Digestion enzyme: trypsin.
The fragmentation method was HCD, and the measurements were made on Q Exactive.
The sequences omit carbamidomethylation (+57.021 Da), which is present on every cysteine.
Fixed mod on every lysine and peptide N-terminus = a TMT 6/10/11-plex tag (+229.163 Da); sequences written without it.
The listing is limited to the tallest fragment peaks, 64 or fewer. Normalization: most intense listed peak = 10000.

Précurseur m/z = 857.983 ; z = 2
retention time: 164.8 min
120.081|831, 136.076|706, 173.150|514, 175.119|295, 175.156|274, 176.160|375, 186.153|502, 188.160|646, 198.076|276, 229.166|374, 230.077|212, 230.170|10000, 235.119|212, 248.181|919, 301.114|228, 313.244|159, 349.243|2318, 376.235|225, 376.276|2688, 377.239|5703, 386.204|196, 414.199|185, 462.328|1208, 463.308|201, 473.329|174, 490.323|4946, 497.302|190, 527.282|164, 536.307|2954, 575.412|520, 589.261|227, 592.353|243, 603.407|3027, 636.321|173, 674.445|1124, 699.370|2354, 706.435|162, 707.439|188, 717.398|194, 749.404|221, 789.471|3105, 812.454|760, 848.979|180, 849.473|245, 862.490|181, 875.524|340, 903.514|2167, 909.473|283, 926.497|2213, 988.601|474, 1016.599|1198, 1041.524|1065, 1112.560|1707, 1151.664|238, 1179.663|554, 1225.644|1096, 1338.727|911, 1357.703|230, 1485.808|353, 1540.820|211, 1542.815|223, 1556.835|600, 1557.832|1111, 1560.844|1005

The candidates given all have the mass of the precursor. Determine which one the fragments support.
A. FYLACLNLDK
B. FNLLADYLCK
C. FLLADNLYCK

C fits best. b and y ions matched in the spectrum: 3 for A, 7 for B and 17 for C.

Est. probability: 0.99
Matched peaks: 230.170: cleaved tag; 377.239: b1; 490.323: b2; 789.471: b5; 603.407: b3; 536.307: y2; 376.276: y1; 699.370: y3; 349.243: a1; 926.497: y5; 903.514: b6; 1112.560: y7; 462.328: a2; 1016.599: b7; 674.445: b4; 1225.644: y8; 1041.524: y6; 1338.727: y9; 120.081: imm(F); 812.454: y4; 136.076: imm(Y); 1179.663: b8; 575.412: a3; 988.601: a7; 875.524: a6; 909.473: y5-NH3; 849.473: precursor-NH3(2+); 1151.664: a8; 301.114: int ADN; 230.077: int DN; 414.199: int LADN; 848.979: precursor-H2O(2+)